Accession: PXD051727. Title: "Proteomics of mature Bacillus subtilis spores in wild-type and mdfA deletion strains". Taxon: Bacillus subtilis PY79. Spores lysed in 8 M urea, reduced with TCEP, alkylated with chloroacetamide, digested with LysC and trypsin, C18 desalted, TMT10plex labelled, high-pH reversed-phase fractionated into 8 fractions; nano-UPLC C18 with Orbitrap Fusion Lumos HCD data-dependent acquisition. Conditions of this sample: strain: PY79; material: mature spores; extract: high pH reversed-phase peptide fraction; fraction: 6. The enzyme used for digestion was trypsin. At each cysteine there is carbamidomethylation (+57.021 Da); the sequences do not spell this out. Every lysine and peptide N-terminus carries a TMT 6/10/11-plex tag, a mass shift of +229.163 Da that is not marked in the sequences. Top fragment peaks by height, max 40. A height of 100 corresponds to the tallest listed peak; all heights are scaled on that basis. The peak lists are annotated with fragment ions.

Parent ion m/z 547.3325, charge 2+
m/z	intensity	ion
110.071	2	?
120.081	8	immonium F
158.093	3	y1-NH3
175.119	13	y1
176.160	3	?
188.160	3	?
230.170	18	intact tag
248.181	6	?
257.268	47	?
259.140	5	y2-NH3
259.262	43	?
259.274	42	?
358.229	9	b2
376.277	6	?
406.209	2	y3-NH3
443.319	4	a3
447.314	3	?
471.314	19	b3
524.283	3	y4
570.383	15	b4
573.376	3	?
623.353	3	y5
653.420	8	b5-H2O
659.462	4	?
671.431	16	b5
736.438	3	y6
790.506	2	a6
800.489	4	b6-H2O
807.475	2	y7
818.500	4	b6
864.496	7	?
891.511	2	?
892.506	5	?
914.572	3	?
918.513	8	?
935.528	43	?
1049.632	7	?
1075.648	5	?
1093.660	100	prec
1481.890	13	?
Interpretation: GAIVTFTR (confidence 0.99)
Mods: only the fixed ones | Calculated monoisotopic mass: 1092.6494 Da | Explained intensity: 49% | Cleavages seen: 7 of 7 | Source protein: Uncharacterized oxidoreductase YhxC (yhxC, P40397) | Protein positions: 195-202 | Observed mass: 1092.650 Da | Residues whose order the peaks leave open: none